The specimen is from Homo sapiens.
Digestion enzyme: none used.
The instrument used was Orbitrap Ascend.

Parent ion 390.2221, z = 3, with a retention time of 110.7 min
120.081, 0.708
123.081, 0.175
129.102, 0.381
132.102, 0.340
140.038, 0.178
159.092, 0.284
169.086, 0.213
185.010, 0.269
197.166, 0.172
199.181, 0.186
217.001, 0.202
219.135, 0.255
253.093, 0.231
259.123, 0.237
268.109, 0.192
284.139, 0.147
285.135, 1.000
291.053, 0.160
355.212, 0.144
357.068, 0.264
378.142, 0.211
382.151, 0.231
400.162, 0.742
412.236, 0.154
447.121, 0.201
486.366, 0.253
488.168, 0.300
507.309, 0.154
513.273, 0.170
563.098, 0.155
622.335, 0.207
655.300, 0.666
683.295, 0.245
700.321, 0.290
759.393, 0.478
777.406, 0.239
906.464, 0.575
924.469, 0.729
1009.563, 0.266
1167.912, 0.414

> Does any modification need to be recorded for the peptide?
Nope.

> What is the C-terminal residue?
L/I, leucine or isoleucine.

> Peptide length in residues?
It has 9 residues.

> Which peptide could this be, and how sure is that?
FHDPWKLLI
Probability: 0.99

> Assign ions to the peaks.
{"F immonium": 120.081, "y_1": 132.102, "W immonium": 159.092, "internal-HD": 253.093, "internal-PW": 284.139, "b_2": 285.135, "b_3-H2O": 382.151, "b_3": 400.162, "internal-PWK": 412.236, "y_4": 486.366, "a_5": 655.300, "b_5": 683.295, "b_7-H2O": 906.464, "b_7": 924.469}

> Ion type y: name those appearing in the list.
y1 and y4.

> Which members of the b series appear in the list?
b2, b3, b5 and b7.

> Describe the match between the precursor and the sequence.
The calculated m/z comes out at 390.2220, for an error of +0.3 ppm.

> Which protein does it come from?
Methyl-CpG-binding domain protein 4 (MBD4, O95243), residues 453 to 461.